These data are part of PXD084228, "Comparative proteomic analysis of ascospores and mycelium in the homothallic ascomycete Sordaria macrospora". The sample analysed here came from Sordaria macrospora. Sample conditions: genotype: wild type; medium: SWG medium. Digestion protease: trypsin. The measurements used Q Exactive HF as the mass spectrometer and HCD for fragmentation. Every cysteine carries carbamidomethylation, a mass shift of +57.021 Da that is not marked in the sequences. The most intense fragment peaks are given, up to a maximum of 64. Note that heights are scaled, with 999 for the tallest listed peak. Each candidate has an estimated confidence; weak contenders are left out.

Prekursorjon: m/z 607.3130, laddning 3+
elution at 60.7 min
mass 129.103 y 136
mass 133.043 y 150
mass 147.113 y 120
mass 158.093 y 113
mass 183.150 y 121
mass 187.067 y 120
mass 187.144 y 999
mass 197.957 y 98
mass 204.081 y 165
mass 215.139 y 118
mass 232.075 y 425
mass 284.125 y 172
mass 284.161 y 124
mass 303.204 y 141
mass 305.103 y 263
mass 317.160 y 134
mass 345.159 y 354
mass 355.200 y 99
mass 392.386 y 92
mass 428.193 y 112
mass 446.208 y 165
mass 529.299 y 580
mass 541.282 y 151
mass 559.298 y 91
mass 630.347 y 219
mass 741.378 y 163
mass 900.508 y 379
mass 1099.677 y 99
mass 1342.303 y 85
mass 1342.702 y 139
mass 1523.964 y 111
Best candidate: TICAILENFQTPEGVK
Confidence: fairly high
Modifications: only the fixed ones; Matched intensity: 68%; Bond coverage: 7 of 15; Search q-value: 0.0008; Order not fixed by the main ion series: T1-I2, C3-A4, L6-Q10, P12-E13, G14-V15
Fragment matches:
y1: 147.113
y3: 303.204
y5: 529.299
y6: 630.347
b2: 215.139
b4: 446.208
b5: 559.298
y1-H2O: 129.103
y7-NH3: 741.378
b4-H2O: 428.193
b5-H2O: 541.282
a2: 187.144
internal-CA-CO: 204.081
internal-CA: 232.075
internal-PEG: 284.125
internal-ICA: 345.159
imm. C(cam): 133.043